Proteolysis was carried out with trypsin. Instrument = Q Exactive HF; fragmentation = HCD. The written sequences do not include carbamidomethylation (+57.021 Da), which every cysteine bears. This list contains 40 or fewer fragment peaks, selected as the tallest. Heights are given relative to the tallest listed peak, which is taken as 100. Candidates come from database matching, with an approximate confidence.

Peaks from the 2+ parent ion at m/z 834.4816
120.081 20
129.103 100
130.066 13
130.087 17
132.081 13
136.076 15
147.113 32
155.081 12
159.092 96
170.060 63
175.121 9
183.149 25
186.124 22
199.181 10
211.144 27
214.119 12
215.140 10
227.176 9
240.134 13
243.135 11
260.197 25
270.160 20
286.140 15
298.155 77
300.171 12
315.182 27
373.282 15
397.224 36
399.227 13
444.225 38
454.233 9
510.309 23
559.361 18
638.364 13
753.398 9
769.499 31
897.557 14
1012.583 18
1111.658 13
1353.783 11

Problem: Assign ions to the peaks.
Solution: 129.103 is y1-H2O | 159.092 is immonium W | 298.155 is b2-NH3 | 444.225 is b3 | 397.224 is internal-PLW | 147.113 is y1 | 769.499 is y6 | 315.182 is b2 | 211.144 is internal-PL | 260.197 is y2 | 183.149 is internal-PL-CO | 510.309 is internal-PLWL | 559.361 is y4 | 1012.583 is y9 | 130.087 is y1-NH3 | 373.282 is y3 | 897.557 is y8 | 1111.658 is y10 | 638.364 is b5-H2O | 300.171 is internal-LW | 1353.783 is y12 | 243.135 is internal-EL | 199.181 is internal-LL-CO | 215.140 is internal-EL-CO | 227.176 is internal-LL | 753.398 is b6-H2O

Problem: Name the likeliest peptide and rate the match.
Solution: WKELVDGAPLWLLK, almost certain